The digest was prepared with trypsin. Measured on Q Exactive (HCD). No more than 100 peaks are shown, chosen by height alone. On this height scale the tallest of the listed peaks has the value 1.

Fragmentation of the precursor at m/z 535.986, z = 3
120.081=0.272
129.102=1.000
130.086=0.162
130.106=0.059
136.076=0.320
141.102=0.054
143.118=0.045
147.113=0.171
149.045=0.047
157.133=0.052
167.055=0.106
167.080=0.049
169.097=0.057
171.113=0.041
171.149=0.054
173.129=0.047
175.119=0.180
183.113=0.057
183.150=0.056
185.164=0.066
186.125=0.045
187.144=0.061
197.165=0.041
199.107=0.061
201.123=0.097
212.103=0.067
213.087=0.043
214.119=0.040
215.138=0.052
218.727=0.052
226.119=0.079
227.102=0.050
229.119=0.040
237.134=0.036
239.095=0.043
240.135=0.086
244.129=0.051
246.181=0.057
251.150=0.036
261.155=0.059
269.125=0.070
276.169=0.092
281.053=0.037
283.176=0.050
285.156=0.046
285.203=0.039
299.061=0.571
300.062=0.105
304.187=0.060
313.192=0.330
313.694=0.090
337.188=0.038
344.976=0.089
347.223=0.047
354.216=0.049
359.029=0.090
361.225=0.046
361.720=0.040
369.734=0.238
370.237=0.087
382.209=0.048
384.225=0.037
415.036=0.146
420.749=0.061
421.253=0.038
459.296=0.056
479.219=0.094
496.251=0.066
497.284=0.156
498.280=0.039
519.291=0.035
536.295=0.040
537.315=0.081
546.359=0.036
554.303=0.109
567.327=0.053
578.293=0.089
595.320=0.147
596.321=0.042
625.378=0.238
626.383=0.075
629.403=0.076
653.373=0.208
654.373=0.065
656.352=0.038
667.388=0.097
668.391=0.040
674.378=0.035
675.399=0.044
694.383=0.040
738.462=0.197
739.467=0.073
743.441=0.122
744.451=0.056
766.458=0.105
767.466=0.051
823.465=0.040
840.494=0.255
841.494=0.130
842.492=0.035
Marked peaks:
m/z 129.102: y1-H2O
m/z 130.086: y1-NH3
m/z 130.106: y1-H2O 13C
m/z 147.113: y1
m/z 173.129: y3²⁺
m/z 246.181: y2
m/z 285.203: b2
m/z 420.749: y8²⁺
m/z 421.253: y8²⁺ 13C
m/z 459.296: y4
m/z 497.284: b4
m/z 554.303: b5
m/z 625.378: a6
m/z 626.383: a6 13C
m/z 629.403: y6
m/z 653.373: b6
m/z 654.373: b6 13C
m/z 738.462: a7
m/z 739.467: a7 13C
m/z 743.441: y7
m/z 744.451: y7 13C
m/z 766.458: b7
m/z 767.466: b7 13C
m/z 823.465: y8-NH3
m/z 840.494: y8
m/z 841.494: y8 13C
m/z 842.492: y8 13C2
Putative IDs:
1) RKPDGVLPNGLNVVK: 99%
Modifications: none
Elemental formula: C71H124N22O20
Bonds covered: 11 of 14
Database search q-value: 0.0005